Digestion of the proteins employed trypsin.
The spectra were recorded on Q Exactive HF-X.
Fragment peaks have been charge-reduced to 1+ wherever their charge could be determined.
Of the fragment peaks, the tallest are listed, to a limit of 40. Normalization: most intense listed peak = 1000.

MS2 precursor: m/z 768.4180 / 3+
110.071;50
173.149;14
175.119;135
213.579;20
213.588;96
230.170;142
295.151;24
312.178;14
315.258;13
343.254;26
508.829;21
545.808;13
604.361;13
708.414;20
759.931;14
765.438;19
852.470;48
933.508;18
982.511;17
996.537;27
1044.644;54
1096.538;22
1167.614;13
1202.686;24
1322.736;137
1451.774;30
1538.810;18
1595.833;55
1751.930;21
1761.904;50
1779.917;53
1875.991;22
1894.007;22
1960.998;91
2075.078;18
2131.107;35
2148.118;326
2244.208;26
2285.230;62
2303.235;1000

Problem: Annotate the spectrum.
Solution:
* 175.12 = y1 +R
* 312.18 = y2 +H
* 708.41 = y6
* 765.44 = y7 +G
* 852.47 = y8 +S
* 1096.54 = y10 +DE
* 1961.00 = y15
* 343.25 = b1 +(tmt)-I
* 1044.64 = b5
* 604.36 = b6^2 +Y
* 1322.74 = b7 +D
* 1451.77 = b8 +E
* 1538.81 = b9 +S
* 1595.83 = b10 +G
* 1779.92 = b12 +PS
* 996.54 = b14^2 +IV
* 295.15 = y2-17
* 1761.90 = b12-18
* 315.26 = a1
* 1751.93 = a12
* 2303.24 = prec
* 110.07 = immonium H
* 230.17 = tag ion

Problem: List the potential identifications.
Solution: (tmt)-ISK(tmt)QEYDESGPSIVHR (very strong)

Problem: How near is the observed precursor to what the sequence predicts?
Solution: The mass error is -0.1 ppm, as the calculated m/z is 768.4180.